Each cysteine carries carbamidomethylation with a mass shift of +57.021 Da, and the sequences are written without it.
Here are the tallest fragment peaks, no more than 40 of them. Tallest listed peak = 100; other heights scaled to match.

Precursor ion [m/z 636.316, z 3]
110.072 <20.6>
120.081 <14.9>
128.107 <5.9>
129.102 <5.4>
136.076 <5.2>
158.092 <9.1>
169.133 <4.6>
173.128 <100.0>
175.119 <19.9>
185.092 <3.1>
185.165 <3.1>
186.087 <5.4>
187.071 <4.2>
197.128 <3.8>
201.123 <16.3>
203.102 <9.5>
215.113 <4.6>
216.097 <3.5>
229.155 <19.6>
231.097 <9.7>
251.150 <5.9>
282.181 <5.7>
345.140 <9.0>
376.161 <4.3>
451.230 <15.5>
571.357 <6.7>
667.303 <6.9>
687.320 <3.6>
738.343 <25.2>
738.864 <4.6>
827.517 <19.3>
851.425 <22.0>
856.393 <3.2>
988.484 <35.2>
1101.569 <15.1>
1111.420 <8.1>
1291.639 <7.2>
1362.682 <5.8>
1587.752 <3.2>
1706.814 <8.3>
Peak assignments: 175.119 y1 +R | 451.230 y3 +FE | 667.303 y5 +TD | 738.343 y6 +A | 851.425 y7 +L | 988.484 y8 +H | 1101.569 y9 +L | 1291.639 y10 +W[Trp->Kynurenin] | 1362.682 y11 +A | 738.864 y12++ +N | 1706.814 y14 +TE | 201.123 b2 +SI | 158.092 y1-NH3 | 1587.752 y13-H2O | 173.128 a2 | 186.087 internal NA | 203.102 internal TE-CO | 231.097 internal TE | 251.150 internal LH | 345.140 internal TEN | 376.161 internal NAW[Trp->Kynurenin] | 110.072 imm H | 120.081 imm F
Leading candidate: SITENAW[Trp->Kynurenin]LHLATDFER [very likely]
Molecular formula: C84H127N23O28
Intensity explained: 77%
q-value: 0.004
Measured neutral mass: 1905.926 Da

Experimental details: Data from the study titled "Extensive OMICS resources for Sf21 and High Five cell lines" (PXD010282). The study's record names Spodoptera frugiperda and Trichoplusia ni. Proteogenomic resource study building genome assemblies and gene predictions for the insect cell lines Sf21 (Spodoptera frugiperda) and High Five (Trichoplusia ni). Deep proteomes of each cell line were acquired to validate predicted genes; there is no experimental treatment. Sample details: strain: Sf21; material: cells; extract: tryptic peptides, high pH reversed-phase prefractionated; method: MaxQuant Andromeda peak list, HCD FTMS. Digested with trypsin. Fragments with a clear isotope pattern were recalculated as singly charged ions.